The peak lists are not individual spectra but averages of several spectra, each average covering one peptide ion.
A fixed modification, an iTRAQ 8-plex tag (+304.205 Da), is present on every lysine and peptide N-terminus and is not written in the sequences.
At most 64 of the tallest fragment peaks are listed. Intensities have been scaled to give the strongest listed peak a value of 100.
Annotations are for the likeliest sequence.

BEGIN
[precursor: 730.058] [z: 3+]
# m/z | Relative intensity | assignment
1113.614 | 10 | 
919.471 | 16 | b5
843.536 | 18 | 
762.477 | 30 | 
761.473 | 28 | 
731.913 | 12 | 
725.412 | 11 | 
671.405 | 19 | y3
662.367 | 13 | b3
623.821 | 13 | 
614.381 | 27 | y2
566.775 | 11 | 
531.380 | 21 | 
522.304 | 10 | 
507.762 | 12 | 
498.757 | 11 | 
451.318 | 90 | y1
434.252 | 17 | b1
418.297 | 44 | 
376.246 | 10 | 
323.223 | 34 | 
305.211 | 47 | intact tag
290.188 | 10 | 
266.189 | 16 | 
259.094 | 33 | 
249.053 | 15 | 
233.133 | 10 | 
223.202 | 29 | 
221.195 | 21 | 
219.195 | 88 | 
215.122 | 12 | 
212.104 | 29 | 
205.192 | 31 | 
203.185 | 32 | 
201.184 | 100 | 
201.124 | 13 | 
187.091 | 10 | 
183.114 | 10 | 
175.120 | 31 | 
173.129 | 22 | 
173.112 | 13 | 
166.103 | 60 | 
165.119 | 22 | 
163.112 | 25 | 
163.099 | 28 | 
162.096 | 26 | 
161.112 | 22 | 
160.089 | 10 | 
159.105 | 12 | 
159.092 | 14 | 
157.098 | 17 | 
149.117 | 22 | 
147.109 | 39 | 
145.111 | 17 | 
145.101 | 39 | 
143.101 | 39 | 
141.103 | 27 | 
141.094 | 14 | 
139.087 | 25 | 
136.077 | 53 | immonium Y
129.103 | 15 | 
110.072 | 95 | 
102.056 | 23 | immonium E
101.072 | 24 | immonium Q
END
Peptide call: ELN(deam)EQLEENLGYK
Certainty: 90%
Lower-ranked matches: none
Elemental formula: C82[13C]14H154N22[15N]2O33 | Calculated mass: 2187.1521 Da | Matched intensity: 19% | Cleavages seen: 6 of 12 | Taxon: Escherichia coli | Residues whose order the peaks leave open: L2-N3, E4-Q5, L6-L10

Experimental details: Sample: Escherichia coli. MS/MS fragmentation: HCD.